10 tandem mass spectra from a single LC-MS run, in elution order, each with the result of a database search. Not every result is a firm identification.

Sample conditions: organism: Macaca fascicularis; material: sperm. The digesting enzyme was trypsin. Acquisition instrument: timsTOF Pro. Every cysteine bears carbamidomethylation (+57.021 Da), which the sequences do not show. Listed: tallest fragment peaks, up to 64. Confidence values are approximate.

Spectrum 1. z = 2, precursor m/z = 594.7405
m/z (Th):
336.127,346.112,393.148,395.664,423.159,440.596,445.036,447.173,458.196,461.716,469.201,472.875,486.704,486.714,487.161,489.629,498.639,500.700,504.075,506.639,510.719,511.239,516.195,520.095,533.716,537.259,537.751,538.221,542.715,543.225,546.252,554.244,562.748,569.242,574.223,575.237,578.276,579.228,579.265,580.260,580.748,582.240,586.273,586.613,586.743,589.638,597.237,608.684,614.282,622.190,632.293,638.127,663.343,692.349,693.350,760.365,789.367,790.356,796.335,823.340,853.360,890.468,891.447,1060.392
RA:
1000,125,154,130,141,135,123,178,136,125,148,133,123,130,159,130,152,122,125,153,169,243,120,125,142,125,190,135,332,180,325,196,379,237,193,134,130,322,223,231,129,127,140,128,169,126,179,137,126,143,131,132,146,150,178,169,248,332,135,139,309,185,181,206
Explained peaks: nothing assigned
Shortlist: no peptide assigned

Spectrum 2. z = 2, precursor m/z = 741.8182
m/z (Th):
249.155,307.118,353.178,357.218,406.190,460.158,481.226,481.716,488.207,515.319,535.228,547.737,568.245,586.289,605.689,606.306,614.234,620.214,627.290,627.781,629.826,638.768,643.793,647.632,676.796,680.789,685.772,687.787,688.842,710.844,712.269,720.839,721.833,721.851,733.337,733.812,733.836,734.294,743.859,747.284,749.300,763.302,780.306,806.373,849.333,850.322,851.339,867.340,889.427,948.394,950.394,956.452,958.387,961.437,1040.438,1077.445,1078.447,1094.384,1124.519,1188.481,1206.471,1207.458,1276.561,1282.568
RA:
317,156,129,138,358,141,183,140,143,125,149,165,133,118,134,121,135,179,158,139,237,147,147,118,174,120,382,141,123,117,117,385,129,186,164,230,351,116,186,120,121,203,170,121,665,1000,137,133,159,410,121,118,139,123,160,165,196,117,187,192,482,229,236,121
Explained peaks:
249.155: a2
406.190: b3
535.228: b4
780.306: y6
849.333: y7
948.394: y8
1077.445: y9
1078.447: y9 iso1
1188.481: y10-H2O
1206.471: y10
Shortlist:
1. LYEEVS(-h2o)ECENTK - very low

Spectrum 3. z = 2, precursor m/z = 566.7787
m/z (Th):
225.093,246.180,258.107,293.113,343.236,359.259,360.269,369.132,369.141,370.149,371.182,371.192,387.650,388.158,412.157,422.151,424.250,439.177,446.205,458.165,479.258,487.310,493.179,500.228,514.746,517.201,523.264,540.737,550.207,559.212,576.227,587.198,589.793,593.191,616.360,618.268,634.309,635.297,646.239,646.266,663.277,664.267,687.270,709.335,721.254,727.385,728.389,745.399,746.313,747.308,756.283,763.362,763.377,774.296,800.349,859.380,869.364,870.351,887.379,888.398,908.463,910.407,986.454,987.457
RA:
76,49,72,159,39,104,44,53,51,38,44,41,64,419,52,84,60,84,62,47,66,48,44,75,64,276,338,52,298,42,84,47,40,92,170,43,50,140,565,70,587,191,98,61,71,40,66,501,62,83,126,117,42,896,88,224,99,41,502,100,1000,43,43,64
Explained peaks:
225.093: b2
246.180: y2
258.107: internal EQ
359.259: y3
370.149: b3-H2O
387.650: b6 2+
388.158: b3
422.151: internal YEE
500.228: internal EEQL
514.746: y8-NH3 2+
517.201: b4
523.264: y8 2+
550.207: internal YEEQ
559.212: internal HYEE
616.360: y5
646.239: b5
727.385: y6-H2O
745.399: y6
756.283: b6-H2O
774.296: b6
859.380: a7
869.364: b7-H2O
870.351: b7-NH3
887.379: b7
908.463: y7
986.454: b8
Shortlist:
1. SHYEEQLVK - high

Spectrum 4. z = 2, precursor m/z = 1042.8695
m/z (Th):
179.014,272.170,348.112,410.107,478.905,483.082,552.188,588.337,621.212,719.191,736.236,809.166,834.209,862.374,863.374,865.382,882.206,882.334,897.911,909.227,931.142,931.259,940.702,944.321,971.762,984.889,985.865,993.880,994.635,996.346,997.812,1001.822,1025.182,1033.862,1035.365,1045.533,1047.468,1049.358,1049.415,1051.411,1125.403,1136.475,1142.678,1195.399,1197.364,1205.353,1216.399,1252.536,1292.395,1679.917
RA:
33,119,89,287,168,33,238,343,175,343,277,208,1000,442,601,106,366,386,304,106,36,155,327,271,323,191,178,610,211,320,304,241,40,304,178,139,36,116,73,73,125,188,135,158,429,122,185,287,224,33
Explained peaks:
272.170: y2
552.188: b5
621.212: b6-H3PO4
719.191: b6
736.236: b7-H3PO4
834.209: b7
862.374: y7
931.259: b8
993.880: precursor-H3PO4 2+
1033.862: precursor-H2O 2+
1125.403: b10-H3PO4
1136.475: y9-H2O
1205.353: b10-H2O
1292.395: b11-H2O
Shortlist:
1. DSAYDS(ph)DPEYSSCQQPR - very low

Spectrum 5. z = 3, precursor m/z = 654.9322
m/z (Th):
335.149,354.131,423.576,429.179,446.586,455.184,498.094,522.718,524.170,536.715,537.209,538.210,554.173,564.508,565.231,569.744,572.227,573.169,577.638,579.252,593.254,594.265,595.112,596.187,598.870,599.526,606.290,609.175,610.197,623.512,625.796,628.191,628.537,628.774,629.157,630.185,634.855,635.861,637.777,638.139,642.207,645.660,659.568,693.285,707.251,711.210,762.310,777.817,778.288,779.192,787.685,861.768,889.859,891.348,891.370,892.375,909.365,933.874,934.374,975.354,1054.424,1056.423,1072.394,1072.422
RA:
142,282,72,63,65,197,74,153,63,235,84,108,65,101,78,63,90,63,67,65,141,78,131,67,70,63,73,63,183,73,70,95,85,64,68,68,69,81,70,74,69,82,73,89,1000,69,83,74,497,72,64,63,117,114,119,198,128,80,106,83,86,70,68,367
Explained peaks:
335.149: y2
354.131: y5 2+
455.184: b9 2+
536.715: b10 2+
565.231: b6
593.254: b11 2+
610.197: y4
628.774: b12 2+
693.285: b7
707.251: y5
762.310: b8-H2O
778.288: y6
889.859: y15 2+
891.348: b9-H2O
891.370: y7
909.365: b9
1054.424: y8
1072.422: b10
Shortlist:
1. PSGDAHQSEYIAPCDCR - high

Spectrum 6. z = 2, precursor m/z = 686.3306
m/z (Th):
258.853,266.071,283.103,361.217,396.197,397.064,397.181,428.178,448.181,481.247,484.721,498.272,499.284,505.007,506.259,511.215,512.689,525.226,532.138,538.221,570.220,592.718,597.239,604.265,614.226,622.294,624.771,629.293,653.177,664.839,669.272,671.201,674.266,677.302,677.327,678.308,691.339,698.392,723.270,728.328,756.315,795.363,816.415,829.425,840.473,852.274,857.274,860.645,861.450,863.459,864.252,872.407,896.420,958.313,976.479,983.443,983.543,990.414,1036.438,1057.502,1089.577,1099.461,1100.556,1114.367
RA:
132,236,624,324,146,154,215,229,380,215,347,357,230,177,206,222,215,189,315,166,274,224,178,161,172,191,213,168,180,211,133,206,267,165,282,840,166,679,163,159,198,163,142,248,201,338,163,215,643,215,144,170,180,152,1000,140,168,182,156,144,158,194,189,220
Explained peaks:
266.071: b3-NH3
283.103: b3
361.217: y3
481.247: y4-NH3
498.272: y4
511.215: b5
674.266: b6
677.327: precursor-H2O 2+
698.392: y6
861.450: y7
976.479: y8
1089.577: y9
Shortlist:
1. AN(-nh3)NIDYTVHSVR - very low
2. ANN(-nh3)IDYTVHSVR - very low
The fragments leave the site open.

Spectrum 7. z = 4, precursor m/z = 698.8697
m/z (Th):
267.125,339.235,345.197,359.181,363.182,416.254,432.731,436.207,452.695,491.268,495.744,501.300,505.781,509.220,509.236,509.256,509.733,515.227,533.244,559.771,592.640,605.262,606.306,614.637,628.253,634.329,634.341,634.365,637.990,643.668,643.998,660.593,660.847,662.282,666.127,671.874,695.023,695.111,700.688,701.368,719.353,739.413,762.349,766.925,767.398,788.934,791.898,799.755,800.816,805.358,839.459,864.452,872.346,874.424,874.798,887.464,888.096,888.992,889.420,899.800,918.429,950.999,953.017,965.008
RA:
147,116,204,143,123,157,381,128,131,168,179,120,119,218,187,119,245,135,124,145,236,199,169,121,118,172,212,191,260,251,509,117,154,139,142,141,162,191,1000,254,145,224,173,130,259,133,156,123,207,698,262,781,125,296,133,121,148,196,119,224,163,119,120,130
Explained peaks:
267.125: b6 2+
432.731: y8 2+
436.207: b9-H2O 2+
509.236: b10 2+
515.227: b6-H2O
533.244: b6
643.668: b18 3+
643.998: b18 3+ iso1
662.282: b7
767.398: y7
799.755: y21 3+
864.452: y8
889.420: b9
965.008: b18 2+
Shortlist:
1. PGPGSHEVQQVTVHKPHIPAFTMGIK - medium

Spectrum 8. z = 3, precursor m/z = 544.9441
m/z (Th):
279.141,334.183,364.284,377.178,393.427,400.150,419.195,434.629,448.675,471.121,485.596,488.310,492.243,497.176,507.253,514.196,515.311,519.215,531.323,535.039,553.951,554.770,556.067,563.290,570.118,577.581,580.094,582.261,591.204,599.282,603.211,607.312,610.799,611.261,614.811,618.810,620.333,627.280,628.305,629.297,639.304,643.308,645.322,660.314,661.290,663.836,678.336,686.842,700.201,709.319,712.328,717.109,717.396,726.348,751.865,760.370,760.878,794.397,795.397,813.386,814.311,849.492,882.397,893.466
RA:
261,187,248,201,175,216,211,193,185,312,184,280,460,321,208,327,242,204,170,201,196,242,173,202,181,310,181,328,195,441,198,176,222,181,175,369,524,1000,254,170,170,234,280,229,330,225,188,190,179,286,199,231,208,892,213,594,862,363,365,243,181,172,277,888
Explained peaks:
377.178: y3-H2O
492.243: y4
507.253: b9 2+
514.196: internal NFDH
563.290: y10-H2O 2+
620.333: y5
627.280: b5
751.865: y13-NH3 2+
760.370: y13 2+
760.878: y13 2+ iso1
794.397: y7
795.397: y7 iso1
893.466: y8
Shortlist:
1. INFDHIVSSKPQTF - medium

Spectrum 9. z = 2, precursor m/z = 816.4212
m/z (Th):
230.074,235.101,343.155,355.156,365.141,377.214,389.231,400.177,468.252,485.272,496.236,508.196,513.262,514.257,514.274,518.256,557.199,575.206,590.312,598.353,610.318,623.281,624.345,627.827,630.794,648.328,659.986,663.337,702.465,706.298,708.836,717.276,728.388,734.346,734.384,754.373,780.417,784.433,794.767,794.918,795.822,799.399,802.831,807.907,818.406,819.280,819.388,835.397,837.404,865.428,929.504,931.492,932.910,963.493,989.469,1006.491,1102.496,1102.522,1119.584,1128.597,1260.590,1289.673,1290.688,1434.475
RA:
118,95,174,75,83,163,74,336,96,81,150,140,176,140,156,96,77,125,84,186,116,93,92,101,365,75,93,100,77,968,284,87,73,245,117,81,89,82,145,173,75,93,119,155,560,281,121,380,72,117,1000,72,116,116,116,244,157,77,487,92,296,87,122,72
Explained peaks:
230.074: b2
343.155: b3
389.231: y3
400.177: b4
496.236: b5-NH3
513.262: b5
734.346: y6
780.417: b7-NH3
807.907: precursor-NH3 2+
835.397: y7
989.469: y8-NH3
1006.491: y8
1119.584: y9
1289.673: y11
1290.688: y11 iso1
Shortlist:
1. DNLGIIK(carb)TSEEIEK - fairly high

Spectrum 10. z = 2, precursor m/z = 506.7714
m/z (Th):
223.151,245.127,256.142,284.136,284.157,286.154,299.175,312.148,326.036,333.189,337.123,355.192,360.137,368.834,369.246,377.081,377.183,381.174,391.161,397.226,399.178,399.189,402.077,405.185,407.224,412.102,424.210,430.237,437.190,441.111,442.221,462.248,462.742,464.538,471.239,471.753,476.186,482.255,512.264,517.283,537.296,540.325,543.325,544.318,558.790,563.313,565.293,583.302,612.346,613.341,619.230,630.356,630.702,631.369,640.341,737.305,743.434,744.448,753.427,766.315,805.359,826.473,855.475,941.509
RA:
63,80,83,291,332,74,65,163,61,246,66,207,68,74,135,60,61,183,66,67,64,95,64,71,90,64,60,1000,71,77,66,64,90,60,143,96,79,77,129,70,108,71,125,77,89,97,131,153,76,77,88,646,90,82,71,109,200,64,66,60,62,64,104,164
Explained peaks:
284.157: internal T(-h2o)LS
333.189: y2
430.237: y3
462.248: y8-H2O 2+
462.742: y8-NH3 2+
543.325: y4
565.293: b6-H2O
583.302: b6
612.346: y5-H2O
630.356: y5
743.434: y6
826.473: y7
941.509: y8
Shortlist:
1. ADT(-h2o)LSLPWK - medium
2. AD(-h2o)TLSLPWK - very low
The fragments leave the site open.